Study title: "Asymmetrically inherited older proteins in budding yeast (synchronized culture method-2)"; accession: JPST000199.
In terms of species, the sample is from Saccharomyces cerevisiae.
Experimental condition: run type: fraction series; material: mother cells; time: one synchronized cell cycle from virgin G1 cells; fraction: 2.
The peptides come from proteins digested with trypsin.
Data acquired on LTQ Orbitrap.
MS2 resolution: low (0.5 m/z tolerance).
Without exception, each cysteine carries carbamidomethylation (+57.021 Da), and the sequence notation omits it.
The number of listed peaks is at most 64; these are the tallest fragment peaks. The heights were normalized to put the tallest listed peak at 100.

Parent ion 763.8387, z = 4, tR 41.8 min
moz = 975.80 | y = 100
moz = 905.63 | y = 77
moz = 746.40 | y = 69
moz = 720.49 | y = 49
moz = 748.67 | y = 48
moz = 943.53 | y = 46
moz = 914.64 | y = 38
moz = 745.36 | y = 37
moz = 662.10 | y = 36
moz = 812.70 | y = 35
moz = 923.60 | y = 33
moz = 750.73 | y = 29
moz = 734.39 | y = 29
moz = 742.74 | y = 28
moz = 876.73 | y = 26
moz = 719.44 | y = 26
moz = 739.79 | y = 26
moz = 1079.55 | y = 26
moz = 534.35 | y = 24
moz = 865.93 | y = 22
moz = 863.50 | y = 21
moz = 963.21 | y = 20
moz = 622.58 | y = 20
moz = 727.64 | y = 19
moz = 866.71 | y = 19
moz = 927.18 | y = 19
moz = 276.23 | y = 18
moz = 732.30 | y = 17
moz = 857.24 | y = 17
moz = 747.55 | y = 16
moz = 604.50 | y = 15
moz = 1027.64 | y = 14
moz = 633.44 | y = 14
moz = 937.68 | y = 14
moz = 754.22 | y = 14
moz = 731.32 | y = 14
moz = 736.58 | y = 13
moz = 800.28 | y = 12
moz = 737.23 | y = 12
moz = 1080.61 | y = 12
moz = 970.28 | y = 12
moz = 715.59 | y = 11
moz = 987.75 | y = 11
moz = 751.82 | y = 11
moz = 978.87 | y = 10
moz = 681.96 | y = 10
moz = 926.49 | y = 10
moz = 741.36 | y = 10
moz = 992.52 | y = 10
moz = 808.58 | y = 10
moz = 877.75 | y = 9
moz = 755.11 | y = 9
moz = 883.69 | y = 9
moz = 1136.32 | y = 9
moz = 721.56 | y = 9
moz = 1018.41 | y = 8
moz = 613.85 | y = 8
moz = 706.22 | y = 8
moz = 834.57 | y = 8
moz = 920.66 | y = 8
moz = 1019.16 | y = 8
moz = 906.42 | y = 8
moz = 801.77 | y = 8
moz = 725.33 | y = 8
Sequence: KPSIGGDKSEEDGEGEDDKSEETVEETR (firm, 99%)
Modifications: none | Explained intensity: 46% | Backbone bonds with an ion: 16 of 27 | Organism: Saccharomyces cerevisiae | Order taken from the database: S3-E10, G13-E14, G15-E16, T27-R28
Fragment assignments: 276.23 = y2, 534.35 = y4, 622.58 = b12++, 633.44 = y5, 662.10 = y11++, 715.59 = b14++, 719.44 = y12++, 725.33 = b21-NH3+++, 734.39 = y6, 808.58 = b16++, 812.70 = y14++, 863.50 = y7, 865.93 = b17++, 905.63 = y16++, 923.60 = b18++, 943.53 = y26+++, 963.21 = y17++, 975.80 = y27+++, 987.75 = b19++, 992.52 = y8, 1027.64 = y18++, 1079.55 = y9, 1080.61 = y9 M+1